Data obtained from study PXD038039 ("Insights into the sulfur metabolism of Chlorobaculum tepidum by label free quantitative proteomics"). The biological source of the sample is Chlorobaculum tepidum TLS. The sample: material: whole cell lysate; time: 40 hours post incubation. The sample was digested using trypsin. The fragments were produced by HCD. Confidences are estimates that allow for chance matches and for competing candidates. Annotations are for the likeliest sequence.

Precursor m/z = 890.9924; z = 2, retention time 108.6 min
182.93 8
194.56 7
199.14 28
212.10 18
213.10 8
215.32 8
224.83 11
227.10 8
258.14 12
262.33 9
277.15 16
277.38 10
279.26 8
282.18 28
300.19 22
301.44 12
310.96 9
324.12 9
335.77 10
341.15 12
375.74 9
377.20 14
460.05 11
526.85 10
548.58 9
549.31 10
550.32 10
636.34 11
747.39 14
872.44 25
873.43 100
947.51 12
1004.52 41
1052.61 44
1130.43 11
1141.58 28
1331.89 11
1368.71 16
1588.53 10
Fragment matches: 377.20 is y3 | 747.39 is y7 | 947.51 is y9 | 1004.52 is y10 | 1141.58 is y11 | 1368.71 is y14 | 199.14 is b2 | 300.19 is b3 | 258.14 is y2-H2O | 282.18 is b3-H2O
Ranking:
  VVTIGGIHGTVAGIETEK, probable, 90%
Modifications: none
Elemental formula: C78H133N21O26
Theoretical neutral mass: 1779.9731 Da
Precursor mass error: -1.6 ppm
Explained intensity: 33%
Backbone bonds with an ion: 8 of 17
Measured neutral mass: 1779.970 Da
Order taken from the database: G5-I7, T10-V11, A12-E15, T16-K18